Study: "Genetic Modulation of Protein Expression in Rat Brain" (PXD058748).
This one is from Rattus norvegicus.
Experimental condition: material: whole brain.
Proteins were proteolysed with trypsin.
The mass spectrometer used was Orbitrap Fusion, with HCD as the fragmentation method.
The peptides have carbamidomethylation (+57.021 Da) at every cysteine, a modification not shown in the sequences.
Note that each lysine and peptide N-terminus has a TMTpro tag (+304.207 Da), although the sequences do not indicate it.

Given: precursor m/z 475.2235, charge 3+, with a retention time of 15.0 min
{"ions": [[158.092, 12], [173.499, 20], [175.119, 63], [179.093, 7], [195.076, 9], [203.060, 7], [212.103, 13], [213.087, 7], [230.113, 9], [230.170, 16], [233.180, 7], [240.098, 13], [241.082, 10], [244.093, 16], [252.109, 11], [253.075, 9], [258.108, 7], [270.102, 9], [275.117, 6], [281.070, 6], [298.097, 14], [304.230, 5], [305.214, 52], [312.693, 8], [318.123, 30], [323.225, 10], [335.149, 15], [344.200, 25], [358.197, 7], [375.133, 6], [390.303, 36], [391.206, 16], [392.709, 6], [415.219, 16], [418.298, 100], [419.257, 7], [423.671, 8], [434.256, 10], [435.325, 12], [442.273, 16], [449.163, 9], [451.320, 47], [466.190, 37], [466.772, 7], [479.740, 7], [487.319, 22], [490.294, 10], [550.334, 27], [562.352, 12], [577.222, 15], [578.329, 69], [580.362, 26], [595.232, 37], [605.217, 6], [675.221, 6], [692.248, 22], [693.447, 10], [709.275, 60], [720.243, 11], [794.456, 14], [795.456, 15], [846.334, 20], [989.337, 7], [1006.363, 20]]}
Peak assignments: 158.092 = y1-NH3 | 175.119 = y1 | 244.093 = internal-NE | 252.109 = internal-HN | 270.102 = internal-CH-CO | 298.097 = internal-CH | 305.214 = cleaved tag | 318.123 = y2-NH3 | 335.149 = y2 | 358.197 = b3++ | 375.133 = internal-NEM | 390.303 = a1 | 415.219 = b4++ | 418.298 = b1 | 423.671 = y6++ | 449.163 = y3-NH3 | 466.190 = y3 | 479.740 = b5++ | 550.334 = a2 | 577.222 = y4-H2O | 578.329 = b2 | 595.232 = y4 | 692.248 = y5-NH3 | 709.275 = y5 | 846.334 = y6 | 989.337 = y7-NH3 | 1006.363 = y7
Candidates, best first:
1) LCHNEMCR - 99%
Mods: only the fixed ones; Chemical formula: C50[13C]7H95N17[15N]2O17S3; Precursor error: -0.3 ppm; Explained intensity: 62%; Backbone bonds with an ion: 7 of 7; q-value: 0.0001; Source protein: Complement C3 (C3, P01026); Protein's organism: Rattus norvegicus; Measured neutral mass: 1422.649 Da; Order not shown by the fragments: none